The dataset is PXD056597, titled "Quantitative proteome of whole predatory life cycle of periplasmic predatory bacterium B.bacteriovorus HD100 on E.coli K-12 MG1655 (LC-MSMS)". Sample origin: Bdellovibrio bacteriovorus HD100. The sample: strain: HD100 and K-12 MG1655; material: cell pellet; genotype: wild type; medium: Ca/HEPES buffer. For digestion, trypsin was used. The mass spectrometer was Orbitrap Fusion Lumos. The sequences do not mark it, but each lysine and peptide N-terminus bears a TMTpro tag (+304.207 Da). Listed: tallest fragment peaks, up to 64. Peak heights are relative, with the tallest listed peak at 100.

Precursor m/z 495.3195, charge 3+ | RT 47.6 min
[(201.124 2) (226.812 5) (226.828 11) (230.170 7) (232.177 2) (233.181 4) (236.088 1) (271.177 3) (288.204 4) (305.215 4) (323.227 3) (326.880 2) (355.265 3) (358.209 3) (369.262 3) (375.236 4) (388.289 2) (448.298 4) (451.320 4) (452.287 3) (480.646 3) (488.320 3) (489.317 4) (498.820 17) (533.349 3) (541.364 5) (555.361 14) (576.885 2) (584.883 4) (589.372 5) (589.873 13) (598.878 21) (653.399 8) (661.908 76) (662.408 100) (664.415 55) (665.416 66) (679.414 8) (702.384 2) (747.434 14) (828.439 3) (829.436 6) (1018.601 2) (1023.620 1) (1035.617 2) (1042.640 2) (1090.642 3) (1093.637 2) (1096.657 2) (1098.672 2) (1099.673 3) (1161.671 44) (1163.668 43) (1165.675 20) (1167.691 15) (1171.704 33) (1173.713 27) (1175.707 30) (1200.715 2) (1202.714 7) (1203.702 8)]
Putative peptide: KGTTLSIR
Match confidence: 90%
Modified residues: only the fixed ones
Calculated mass: 1482.9379 Da
Precursor mass error: -0.8 ppm
Intensity explained: 15%
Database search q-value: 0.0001
Precursor neutral mass: 1482.937 Da
Order not shown by the fragments: G2-T3, I7-R8
Annotated peaks:
[(201.124 2) [?] (226.812 5) [?] (226.828 11) [?] (230.170 7) [?] (232.177 2) [?] (233.181 4) [?] (236.088 1) [?] (271.177 3) [y2-NH3] (288.204 4) [y2] (305.215 4) [intact tag] (323.227 3) [?] (326.880 2) [?] (355.265 3) [?] (358.209 3) [y3-NH3] (369.262 3) [b1²⁺] (375.236 4) [y3] (388.289 2) [?] (448.298 4) [b3²⁺] (451.320 4) [?] (452.287 3) [?] (480.646 3) [?] (488.320 3) [y4] (489.317 4) [precursor-H2O³⁺] (498.820 17) [b4²⁺] (533.349 3) [?] (541.364 5) [?] (555.361 14) [b5²⁺] (576.885 2) [?] (584.883 4) [?] (589.372 5) [y5] (589.873 13) [b6-H2O²⁺] (598.878 21) [b6²⁺] (653.399 8) [?] (661.908 76) [?] (662.408 100) [?] (664.415 55) [?] (665.416 66) [?] (679.414 8) [?] (702.384 2) [?] (747.434 14) [y7] (828.439 3) [?] (829.436 6) [?] (1018.601 2) [?] (1023.620 1) [?] (1035.617 2) [?] (1042.640 2) [?] (1090.642 3) [?] (1093.637 2) [?] (1096.657 2) [?] (1098.672 2) [?] (1099.673 3) [?] (1161.671 44) [?] (1163.668 43) [?] (1165.675 20) [?] (1167.691 15) [?] (1171.704 33) [?] (1173.713 27) [?] (1175.707 30) [?] (1200.715 2) [?] (1202.714 7) [?] (1203.702 8) [?]]